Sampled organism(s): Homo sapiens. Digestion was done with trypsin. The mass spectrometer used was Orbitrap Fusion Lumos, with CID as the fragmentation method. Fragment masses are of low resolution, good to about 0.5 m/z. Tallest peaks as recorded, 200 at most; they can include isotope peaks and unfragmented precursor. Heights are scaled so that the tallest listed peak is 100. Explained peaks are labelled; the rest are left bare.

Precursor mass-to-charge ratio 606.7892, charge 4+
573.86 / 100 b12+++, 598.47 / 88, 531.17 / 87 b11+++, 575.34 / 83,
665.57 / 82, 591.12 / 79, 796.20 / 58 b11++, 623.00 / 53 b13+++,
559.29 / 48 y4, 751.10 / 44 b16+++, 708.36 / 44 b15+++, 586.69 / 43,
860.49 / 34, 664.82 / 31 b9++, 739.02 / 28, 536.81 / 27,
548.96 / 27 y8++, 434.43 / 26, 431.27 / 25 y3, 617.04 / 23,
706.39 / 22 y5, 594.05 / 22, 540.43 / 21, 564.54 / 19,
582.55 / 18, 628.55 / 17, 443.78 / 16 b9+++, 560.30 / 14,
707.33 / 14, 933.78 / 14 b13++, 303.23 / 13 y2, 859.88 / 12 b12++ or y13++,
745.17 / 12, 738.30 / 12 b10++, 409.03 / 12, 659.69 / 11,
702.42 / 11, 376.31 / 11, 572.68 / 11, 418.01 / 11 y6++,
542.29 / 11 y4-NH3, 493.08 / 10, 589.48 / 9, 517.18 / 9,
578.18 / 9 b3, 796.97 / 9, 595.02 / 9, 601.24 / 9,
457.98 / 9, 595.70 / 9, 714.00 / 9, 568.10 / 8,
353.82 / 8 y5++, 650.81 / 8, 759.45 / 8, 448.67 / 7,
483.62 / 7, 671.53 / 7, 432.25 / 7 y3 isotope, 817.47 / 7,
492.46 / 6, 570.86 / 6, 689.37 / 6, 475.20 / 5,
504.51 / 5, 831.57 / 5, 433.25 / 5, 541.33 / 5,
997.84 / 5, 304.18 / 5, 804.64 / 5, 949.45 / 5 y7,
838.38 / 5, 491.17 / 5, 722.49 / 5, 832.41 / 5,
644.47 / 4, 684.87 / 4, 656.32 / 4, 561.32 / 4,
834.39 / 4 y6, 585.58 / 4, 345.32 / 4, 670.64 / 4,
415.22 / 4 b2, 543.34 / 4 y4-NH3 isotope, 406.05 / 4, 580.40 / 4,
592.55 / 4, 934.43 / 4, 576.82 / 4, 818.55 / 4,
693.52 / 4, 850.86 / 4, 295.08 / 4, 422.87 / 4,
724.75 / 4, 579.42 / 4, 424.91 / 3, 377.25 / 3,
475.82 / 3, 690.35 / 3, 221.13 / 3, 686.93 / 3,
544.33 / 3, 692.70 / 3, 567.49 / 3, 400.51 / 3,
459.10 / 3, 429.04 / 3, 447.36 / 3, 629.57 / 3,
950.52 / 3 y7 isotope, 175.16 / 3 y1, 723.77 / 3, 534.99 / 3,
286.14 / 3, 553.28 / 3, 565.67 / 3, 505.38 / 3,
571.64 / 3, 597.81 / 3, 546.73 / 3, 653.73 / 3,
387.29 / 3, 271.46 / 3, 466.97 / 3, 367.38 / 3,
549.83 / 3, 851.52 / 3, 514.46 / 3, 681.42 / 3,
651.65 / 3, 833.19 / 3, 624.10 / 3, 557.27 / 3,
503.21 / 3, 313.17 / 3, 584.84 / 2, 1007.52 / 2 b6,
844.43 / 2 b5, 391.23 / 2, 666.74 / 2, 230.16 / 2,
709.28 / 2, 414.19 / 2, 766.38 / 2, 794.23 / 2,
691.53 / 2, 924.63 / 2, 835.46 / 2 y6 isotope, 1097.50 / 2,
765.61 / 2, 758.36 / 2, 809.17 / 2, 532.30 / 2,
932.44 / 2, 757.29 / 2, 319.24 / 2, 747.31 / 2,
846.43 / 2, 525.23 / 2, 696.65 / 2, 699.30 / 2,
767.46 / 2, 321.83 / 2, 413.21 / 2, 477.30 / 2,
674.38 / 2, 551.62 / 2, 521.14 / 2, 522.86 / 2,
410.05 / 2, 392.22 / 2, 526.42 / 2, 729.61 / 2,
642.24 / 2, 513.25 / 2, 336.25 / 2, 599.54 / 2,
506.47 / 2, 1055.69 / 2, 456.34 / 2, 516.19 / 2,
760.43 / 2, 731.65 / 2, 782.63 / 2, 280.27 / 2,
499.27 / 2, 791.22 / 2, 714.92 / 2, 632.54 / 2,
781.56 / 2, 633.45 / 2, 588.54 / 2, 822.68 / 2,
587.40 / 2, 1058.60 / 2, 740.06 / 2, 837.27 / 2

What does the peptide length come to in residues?
Residues: 17.

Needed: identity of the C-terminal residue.
That is arginine (R).

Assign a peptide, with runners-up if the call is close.
(+229.16)-GQYEHYHAIFDQM(+15.99)QQQR
Confidence: very strong, 99%
Also possible: none found

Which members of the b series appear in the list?
b2, b3, b5, b6, b9, b10, b11, b12, b13, b15 and b16.